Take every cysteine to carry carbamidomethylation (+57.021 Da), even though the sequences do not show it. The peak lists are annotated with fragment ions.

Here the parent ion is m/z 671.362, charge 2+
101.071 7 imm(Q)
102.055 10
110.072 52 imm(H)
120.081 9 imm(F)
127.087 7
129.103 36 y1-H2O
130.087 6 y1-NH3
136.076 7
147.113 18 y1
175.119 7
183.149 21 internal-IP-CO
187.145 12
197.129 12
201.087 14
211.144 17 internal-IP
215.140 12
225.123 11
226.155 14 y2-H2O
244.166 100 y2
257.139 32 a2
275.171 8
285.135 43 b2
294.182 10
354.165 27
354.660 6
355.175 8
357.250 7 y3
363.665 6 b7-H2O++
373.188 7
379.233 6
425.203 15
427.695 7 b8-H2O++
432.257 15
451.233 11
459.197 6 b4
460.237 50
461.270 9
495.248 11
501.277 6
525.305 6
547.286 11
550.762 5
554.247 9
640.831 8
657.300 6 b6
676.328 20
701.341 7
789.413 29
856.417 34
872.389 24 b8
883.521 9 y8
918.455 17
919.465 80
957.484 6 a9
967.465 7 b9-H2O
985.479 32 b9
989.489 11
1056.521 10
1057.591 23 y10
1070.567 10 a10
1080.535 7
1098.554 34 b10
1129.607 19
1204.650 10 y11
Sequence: HFSSPTSQLIPK
Chance of being right: 99%
Elemental formula: C61H96N16O18
Calculated monoisotopic mass: 1340.7089 Da
Cleavages seen: 8 of 11
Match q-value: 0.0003
Source protein: TBC1 domain family member 2 (TBC1D2, A0A8V0XY35)
Residues: 678-689
Measured neutral mass: 1340.709 Da
Residues the ladder does not order: P5-T6, S7-Q8

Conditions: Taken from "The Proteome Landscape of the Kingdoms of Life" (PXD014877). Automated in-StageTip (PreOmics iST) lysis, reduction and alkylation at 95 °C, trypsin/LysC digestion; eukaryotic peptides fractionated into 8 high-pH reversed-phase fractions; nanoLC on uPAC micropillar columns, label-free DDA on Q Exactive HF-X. Sample details: organism: Gallus gallus; fraction: high-pH fraction 7. The enzyme used for digestion was trypsin. Fragmentation was carried out by HCD.